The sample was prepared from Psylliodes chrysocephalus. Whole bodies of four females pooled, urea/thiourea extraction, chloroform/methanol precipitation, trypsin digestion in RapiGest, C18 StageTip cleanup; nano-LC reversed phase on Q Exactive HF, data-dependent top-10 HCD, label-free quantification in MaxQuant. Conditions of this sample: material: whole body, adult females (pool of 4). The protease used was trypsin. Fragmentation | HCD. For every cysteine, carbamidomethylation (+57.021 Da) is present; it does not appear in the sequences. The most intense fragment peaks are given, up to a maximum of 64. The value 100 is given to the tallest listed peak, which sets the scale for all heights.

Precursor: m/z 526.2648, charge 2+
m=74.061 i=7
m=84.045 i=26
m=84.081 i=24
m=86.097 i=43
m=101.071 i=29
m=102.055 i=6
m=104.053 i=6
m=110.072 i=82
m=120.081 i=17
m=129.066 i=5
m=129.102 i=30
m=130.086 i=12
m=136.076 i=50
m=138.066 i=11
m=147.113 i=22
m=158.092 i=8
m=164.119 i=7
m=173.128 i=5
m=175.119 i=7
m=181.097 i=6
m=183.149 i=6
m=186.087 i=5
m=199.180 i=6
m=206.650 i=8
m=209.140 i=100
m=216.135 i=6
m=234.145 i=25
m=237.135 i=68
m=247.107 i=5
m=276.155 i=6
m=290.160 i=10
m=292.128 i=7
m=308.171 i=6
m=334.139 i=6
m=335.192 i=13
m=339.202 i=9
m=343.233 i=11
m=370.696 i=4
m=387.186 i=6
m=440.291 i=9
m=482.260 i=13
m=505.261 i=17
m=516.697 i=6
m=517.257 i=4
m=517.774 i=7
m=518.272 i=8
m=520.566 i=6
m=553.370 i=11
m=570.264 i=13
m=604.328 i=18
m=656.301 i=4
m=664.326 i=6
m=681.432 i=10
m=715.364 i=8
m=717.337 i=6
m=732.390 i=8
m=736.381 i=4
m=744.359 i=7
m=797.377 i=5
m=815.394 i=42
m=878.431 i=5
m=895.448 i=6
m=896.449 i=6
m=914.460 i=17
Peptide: HVAFDFTSK, probability 99%
Formula: C49H70N12O14
Calculated mass: 1050.5134 Da
Precursor error: +1.5 ppm
Cleavages seen: 7 of 8
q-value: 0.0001
Source protein: Lethal giant larvae homologue 2 domain-containing protein (PSYICH_LOCUS2195, A0A9P0CJZ5)
Residues: 309-317
Observed mass: 1050.515 Da
Order not shown by the fragments: F4-D5
Peaks accounted for:
m=74.061 i=7 (Imm-T)
m=84.045 i=26 (unassigned)
m=84.081 i=24 (Imm-K-NH3)
m=86.097 i=43 (unassigned)
m=101.071 i=29 (unassigned)
m=102.055 i=6 (unassigned)
m=104.053 i=6 (unassigned)
m=110.072 i=82 (Imm-H)
m=120.081 i=17 (Imm-F)
m=129.066 i=5 (unassigned)
m=129.102 i=30 (y1-H2O+)
m=130.086 i=12 (y1-NH3+)
m=136.076 i=50 (unassigned)
m=138.066 i=11 (unassigned)
m=147.113 i=22 (y1+)
m=158.092 i=8 (unassigned)
m=164.119 i=7 (unassigned)
m=173.128 i=5 (unassigned)
m=175.119 i=7 (unassigned)
m=181.097 i=6 (unassigned)
m=183.149 i=6 (unassigned)
m=186.087 i=5 (unassigned)
m=199.180 i=6 (unassigned)
m=206.650 i=8 (unassigned)
m=209.140 i=100 (a2+)
m=216.135 i=6 (y2-H2O+)
m=234.145 i=25 (y2+)
m=237.135 i=68 (b2+)
m=247.107 i=5 (unassigned)
m=276.155 i=6 (unassigned)
m=290.160 i=10 (b3-H2O+)
m=292.128 i=7 (unassigned)
m=308.171 i=6 (b3+)
m=334.139 i=6 (int. AFD)
m=335.192 i=13 (y3+)
m=339.202 i=9 (unassigned)
m=343.233 i=11 (unassigned)
m=370.696 i=4 (unassigned)
m=387.186 i=6 (unassigned)
m=440.291 i=9 (unassigned)
m=482.260 i=13 (y4+)
m=505.261 i=17 (unassigned)
m=516.697 i=6 (unassigned)
m=517.257 i=4 (prec-H2O++)
m=517.774 i=7 (unassigned)
m=518.272 i=8 (unassigned)
m=520.566 i=6 (unassigned)
m=553.370 i=11 (unassigned)
m=570.264 i=13 (b5+)
m=604.328 i=18 (unassigned)
m=656.301 i=4 (unassigned)
m=664.326 i=6 (unassigned)
m=681.432 i=10 (unassigned)
m=715.364 i=8 (unassigned)
m=717.337 i=6 (b6+)
m=732.390 i=8 (unassigned)
m=736.381 i=4 (unassigned)
m=744.359 i=7 (y6+)
m=797.377 i=5 (y7-H2O+)
m=815.394 i=42 (y7+)
m=878.431 i=5 (unassigned)
m=895.448 i=6 (unassigned)
m=896.449 i=6 (y8-H2O+)
m=914.460 i=17 (y8+)
Apparently also in the isolation window: KLTPLQYQVTQEK/3 at m/z 525.96, with 276.16 y2+, 343.23 b3+, 505.26 y4+, 553.37 b5+, 604.33 y5+, 681.43 b6+, 732.39 y6+, 895.45 y7+